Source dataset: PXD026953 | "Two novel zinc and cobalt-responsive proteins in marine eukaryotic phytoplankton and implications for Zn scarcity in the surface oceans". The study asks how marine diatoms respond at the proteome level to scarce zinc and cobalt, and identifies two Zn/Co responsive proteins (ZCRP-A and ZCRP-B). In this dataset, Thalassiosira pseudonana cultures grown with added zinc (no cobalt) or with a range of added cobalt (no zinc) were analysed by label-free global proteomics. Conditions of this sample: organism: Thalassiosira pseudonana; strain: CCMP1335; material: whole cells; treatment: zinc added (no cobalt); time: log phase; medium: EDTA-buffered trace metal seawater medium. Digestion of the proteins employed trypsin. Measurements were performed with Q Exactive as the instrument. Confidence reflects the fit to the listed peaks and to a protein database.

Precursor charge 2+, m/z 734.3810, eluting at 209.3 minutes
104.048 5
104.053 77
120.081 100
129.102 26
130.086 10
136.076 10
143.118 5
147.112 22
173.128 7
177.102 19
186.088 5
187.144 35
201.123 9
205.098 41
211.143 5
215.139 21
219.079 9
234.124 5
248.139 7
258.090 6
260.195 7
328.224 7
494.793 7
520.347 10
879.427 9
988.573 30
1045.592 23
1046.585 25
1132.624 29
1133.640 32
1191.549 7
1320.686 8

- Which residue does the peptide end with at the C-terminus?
  K, that is, lysine.

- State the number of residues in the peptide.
  It has 13 residues.

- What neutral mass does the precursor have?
  In daltons, 1466.747, from (m/z − 1.00728) × 2.

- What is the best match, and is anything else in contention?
  FGMSGPLEELFIK
Chance of being right: 0.99

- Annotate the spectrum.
  104.053 [imm M], 120.081 [imm F], 129.102 [y1-H2O], 130.086 [y1-NH3], 147.112 [y1], 177.102 [a2], 205.098 [b2], 211.143 [internal-PL], 219.079 [internal-MS], 260.195 [y2], 494.793 [y8^2], 520.347 [y4], 988.573 [y8], 1045.592 [y9], 1132.624 [y10], 1320.686 [y12]